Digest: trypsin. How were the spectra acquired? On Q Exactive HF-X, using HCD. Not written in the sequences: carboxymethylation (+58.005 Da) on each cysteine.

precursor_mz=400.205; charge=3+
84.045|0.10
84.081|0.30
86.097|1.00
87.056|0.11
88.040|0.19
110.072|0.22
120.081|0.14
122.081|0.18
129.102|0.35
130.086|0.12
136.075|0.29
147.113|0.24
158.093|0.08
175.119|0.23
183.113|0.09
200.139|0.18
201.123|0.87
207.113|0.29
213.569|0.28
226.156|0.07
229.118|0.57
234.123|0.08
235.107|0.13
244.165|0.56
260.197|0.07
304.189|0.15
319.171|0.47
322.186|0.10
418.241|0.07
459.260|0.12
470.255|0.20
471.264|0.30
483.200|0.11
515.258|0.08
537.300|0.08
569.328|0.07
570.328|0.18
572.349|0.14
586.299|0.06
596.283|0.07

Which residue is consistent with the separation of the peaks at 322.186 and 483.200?
The match is cysteine (C) with carboxymethylation: gap 161.014, residue mass 161.015.

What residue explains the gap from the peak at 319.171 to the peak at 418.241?
The difference is 99.070, which corresponds to valine (V), residue mass 99.068.

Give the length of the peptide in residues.
It contains 11 residues.

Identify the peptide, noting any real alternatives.
#1 ALHCIANVGSR (very strong, 99%)

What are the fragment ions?
m/z 86.097: imm. L/I
m/z 319.171: y3
m/z 175.119: y1
m/z 110.072: imm. H
m/z 87.056: imm. N
m/z 483.200: b4
m/z 322.186: b3
m/z 515.258: y5-NH3
m/z 158.093: y1-NH3
m/z 418.241: y4
m/z 596.283: b5

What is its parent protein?
AP-2 complex subunit alpha-1 (Ap2a1, P17426, Mus musculus), residues 131 to 141; the same sequence is also encoded elsewhere (other genes: 3).

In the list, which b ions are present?
b3, b4 and b5.

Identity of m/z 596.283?
m/z 596.283 is assigned as b5, that is, the first 5 residues (ALHCI), charge 1+.

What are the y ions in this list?
y1, y3 and y4.